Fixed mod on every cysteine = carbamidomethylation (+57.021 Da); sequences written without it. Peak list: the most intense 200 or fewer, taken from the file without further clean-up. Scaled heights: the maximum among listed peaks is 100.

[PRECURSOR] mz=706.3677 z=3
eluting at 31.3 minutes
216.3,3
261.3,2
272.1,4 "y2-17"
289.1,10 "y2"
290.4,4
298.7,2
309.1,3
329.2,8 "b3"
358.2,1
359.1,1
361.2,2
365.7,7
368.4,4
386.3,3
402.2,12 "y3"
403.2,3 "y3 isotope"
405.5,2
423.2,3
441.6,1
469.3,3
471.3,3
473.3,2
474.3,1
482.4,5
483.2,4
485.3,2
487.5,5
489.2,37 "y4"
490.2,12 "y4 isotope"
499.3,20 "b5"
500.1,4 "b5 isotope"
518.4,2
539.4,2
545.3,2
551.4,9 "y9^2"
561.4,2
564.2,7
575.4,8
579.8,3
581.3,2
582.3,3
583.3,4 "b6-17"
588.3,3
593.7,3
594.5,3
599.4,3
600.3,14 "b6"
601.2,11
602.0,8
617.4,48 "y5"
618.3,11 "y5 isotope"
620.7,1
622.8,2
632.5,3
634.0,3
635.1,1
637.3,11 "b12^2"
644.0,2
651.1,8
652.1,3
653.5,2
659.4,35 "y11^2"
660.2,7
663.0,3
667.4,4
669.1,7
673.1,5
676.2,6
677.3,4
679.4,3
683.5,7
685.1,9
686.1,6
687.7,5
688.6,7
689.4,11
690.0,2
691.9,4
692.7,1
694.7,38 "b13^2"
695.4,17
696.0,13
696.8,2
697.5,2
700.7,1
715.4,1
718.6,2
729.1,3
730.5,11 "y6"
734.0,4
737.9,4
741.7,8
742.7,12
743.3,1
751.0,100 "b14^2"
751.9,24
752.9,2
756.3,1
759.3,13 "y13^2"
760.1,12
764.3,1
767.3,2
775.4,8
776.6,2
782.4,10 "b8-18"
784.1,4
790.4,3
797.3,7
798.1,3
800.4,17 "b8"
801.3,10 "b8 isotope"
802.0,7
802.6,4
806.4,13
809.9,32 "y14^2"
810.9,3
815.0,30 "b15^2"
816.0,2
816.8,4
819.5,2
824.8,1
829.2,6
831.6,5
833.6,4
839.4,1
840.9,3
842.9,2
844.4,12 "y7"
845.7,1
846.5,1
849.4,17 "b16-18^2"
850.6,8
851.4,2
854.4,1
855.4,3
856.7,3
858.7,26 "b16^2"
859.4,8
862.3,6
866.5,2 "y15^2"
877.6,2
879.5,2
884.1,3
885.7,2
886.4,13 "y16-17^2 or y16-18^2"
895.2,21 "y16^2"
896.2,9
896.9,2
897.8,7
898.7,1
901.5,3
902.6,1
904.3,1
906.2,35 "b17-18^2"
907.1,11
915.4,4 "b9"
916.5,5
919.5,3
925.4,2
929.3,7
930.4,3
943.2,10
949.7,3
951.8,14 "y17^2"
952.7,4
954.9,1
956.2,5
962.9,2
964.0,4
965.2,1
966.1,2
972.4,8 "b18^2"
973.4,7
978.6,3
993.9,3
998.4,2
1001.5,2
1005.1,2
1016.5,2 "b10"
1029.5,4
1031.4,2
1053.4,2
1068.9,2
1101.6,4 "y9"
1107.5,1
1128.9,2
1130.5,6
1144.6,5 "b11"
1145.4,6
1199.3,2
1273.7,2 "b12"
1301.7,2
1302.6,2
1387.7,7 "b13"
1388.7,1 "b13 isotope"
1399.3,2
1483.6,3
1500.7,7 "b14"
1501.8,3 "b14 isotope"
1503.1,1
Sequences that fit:
#1 TNIGLTSLDTQENIQSLNR (very high, 99%)
Modifications: none; Elemental formula: C87H149N27O34; Calculated monoisotopic mass: 2116.0760 Da; Precursor error: +2.5 ppm; Cleavages seen: 16 of 18; Measured neutral mass: 2116.081 Da

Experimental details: Sample from Eubacterium limosum. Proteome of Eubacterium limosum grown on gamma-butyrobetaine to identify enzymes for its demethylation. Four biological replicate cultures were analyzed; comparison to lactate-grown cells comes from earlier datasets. Digest: trypsin. The measurements were made on Orbitrap Fusion. Fragment masses are of low resolution, good to about 0.5 m/z.